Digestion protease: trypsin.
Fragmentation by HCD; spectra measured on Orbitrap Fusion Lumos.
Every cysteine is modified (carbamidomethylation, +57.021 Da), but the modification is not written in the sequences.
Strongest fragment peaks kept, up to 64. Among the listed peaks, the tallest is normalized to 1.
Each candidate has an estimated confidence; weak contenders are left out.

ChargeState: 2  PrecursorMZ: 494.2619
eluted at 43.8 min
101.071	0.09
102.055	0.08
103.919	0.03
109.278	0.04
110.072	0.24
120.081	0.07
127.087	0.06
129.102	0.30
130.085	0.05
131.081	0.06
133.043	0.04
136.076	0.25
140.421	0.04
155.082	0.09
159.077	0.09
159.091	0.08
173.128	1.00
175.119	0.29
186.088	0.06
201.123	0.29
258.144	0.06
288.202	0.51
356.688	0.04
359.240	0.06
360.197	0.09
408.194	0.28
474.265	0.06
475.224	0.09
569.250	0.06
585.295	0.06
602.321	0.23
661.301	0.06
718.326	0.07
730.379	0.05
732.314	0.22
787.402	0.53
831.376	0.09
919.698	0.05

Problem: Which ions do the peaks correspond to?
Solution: 175.119: y1 | 288.202: y2 | 474.265: y4 | 602.321: y5 | 730.379: y6 | 787.402: y7 | 201.123: b2 | 258.144: b3 | 585.295: b6 | 356.688: y6-H2O^2 | 173.128: a2 | 186.088: internal GQ | 101.071: Imm-Q

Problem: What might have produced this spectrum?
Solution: SLGQQADIR - 99%